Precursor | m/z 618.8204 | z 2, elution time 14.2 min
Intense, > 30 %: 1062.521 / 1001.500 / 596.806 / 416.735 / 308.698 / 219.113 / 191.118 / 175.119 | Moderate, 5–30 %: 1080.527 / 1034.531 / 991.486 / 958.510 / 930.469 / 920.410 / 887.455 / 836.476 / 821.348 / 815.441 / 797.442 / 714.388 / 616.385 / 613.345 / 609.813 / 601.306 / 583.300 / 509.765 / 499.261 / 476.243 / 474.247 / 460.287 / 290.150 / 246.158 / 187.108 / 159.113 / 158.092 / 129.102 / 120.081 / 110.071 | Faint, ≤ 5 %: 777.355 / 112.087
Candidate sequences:
* AFADTDRTLAR, 99%
Mods: none | Molecular formula: C52H85N17O18 | Intensity explained: 77%
What each peak is:
416.735	y7^2+
308.698	y5^2+
175.119	y1
191.118	a2
1001.500	y9-NH3
219.113	b2
1062.521	b10
930.469	y8-NH3
609.813	parent-H2O^2+
120.081	imm. F
815.441	y7-NH3
460.287	y4
474.247	y8^2+
714.388	y6-NH3
509.765	y9^2+
991.486	b9
583.300	y10^2+
1034.531	a10
290.150	b3
616.385	y5
246.158	y2
158.092	y1-NH3
112.087	imm. R-NH3
777.355	b7

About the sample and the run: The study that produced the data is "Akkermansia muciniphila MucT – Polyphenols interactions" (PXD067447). The sample is from Akkermansia muciniphila ATCC BAA-835. Sample conditions: strain: MucT (ATCC BAA-835); material: cells; medium: basal medium; treatment: vehicle control; time: 12 h. Protease used: trypsin. Spectra from Orbitrap Exploris 480, fragmentation method HCD.